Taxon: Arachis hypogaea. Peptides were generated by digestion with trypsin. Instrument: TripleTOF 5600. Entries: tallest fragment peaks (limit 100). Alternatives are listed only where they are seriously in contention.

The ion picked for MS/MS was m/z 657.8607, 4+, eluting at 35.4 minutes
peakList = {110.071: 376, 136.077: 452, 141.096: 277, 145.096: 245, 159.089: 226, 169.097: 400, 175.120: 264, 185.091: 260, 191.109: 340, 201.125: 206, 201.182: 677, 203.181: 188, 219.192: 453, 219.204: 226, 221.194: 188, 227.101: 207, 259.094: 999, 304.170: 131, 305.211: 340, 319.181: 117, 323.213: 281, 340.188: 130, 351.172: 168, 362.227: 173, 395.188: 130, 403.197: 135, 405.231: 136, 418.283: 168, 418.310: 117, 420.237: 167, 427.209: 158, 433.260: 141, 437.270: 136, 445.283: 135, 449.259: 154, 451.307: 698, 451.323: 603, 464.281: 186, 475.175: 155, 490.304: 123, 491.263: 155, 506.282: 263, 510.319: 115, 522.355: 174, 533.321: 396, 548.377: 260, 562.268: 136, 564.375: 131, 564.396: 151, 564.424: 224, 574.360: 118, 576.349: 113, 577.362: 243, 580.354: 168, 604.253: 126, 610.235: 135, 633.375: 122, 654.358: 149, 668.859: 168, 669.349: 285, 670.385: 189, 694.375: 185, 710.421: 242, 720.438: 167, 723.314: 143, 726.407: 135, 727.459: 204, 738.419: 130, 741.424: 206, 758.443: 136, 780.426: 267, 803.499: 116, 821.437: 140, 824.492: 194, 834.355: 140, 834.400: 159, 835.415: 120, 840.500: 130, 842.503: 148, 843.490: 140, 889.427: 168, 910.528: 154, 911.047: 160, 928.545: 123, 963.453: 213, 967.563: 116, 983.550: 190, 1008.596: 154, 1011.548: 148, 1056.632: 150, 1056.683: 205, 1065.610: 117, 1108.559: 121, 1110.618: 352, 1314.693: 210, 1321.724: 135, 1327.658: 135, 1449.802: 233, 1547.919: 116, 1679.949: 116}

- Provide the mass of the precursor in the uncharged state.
  2627.414 Da. Working: subtract the proton mass 1.00728 from the m/z, then multiply by 4.

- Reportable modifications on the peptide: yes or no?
  Yes, as follows: an iTRAQ 8-plex tag on the N-terminus and an iTRAQ 8-plex tag on K19.

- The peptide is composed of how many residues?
  Its length is 19 residues.

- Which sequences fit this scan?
  [+304.2054]-LDHAVGNVPELAPAVNYLK[+304.2054]
Assignment confidence: 99%

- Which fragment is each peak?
  451.323 -> y1, 136.077 -> Y immonium, 533.321 -> b2, 110.071 -> H immonium, 1110.618 -> b8, 305.211 -> tag ion, 506.282 -> b7++, 1449.802 -> b11, 741.424 -> b4, 727.459 -> y3, 824.492 -> y4-NH3, 670.385 -> b3, 668.859 -> b10++, 449.259 -> b6++, 564.396 -> y2, 1011.548 -> b7, 340.188 -> int(PEL), 840.500 -> b5

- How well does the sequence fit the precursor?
  The theoretical value, m/z 657.8797, yields a relative error of -28.9 ppm.

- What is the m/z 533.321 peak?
  The ion observed at m/z 533.321 is b2. It represents the first 2 residues (LD), charge 1+.

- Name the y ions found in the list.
  y1, y2 and y3.

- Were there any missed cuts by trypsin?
  None were missed.